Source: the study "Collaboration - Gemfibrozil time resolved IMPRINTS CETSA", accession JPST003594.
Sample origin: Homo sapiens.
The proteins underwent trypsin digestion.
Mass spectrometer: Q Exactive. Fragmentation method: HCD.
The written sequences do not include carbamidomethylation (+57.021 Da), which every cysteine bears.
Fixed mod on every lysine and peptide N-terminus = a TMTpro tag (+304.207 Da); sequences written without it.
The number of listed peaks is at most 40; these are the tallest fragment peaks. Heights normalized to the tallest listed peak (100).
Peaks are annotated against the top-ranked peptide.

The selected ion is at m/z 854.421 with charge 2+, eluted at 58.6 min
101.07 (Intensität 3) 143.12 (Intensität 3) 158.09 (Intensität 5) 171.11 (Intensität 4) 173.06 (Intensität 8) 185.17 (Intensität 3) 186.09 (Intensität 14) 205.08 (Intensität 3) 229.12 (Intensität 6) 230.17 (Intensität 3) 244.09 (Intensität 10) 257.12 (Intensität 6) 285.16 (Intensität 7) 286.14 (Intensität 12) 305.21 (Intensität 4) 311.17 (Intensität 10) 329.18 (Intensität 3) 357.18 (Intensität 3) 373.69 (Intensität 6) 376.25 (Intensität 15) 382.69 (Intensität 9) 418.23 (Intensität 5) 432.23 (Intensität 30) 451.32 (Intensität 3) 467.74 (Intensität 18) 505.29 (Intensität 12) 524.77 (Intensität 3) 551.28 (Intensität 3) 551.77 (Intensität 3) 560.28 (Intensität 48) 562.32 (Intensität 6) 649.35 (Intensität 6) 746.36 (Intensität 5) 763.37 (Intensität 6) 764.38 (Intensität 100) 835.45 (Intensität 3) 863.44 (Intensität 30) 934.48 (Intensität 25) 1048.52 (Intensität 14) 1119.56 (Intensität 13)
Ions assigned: 143.12: int. VA-CO | 158.09: int. AN-CO | 171.11: int. VA | 173.06: int. DG | 186.09: int. AN | 205.08: y2 | 229.12: int. LD | 244.09: y3-H2O | 257.12: int. ANA | 285.16: int. VAN | 286.14: int. DVA | 305.21: cleaved tag | 357.18: int. LDGA | 376.25: b1 | 505.29: b2 | 562.32: b3 | 649.35: b4 | 746.36: b5-H2O | 764.38: b5 | 835.45: a6 | 863.44: b6 | 934.48: b7 | 1048.52: b8 | 1119.56: b9
Best match: AEGSDVANAVLDGAD
Confidence in the match: 99%
PTMs: only the fixed ones; Chemical formula: C64[13C]7H115N17[15N]2O29; Monoisotopic mass: 1706.8284 Da; Bonds covered: 10 of 14; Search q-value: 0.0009; From protein: Pyruvate kinase PKM (PKM, P14618); Protein positions: 343-357; Species: Homo sapiens